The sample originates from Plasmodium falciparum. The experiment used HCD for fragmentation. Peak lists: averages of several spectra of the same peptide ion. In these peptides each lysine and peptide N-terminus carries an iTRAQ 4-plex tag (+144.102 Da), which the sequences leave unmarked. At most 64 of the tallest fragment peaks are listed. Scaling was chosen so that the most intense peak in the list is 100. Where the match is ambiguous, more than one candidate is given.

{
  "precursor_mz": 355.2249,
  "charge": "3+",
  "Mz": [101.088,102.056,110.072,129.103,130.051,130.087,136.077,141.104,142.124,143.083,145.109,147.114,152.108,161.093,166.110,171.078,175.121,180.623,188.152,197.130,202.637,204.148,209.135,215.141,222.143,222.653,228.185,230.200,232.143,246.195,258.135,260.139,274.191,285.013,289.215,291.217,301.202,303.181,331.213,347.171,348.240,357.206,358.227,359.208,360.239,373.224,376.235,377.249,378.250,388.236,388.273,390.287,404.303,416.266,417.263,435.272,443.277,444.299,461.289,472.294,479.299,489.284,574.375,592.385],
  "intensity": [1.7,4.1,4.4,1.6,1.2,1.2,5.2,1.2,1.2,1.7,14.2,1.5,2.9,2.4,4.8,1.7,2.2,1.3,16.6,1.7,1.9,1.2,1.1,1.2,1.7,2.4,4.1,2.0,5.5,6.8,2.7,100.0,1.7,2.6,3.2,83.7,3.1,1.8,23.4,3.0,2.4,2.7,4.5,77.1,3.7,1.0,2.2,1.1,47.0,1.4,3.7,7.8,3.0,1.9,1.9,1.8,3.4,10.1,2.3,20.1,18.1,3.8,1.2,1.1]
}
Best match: DVILTSK
Certainty: 99%
Modified residues: only the fixed ones
Backbone bonds with an ion: 6 of 6
From protein: Phosphoglycerate kinase (PGK, P27362)
Protein positions: 325-331
Protein's organism: Plasmodium falciparum
Marked peaks: y1 (291.22), y2 (378.25), y3 (479.30), y4 (592.39), b1 (260.14), b2 (359.21), b3 (472.29), y1-NH3 (274.19), y2-H2O (360.24), y2-H2O++ (180.62), y3-H2O (461.29), y4-H2O (574.38), a1 (232.14), a2 (331.21), a3 (444.30), internal LT-H2O (197.13), internal LT (215.14), intact tag (145.11)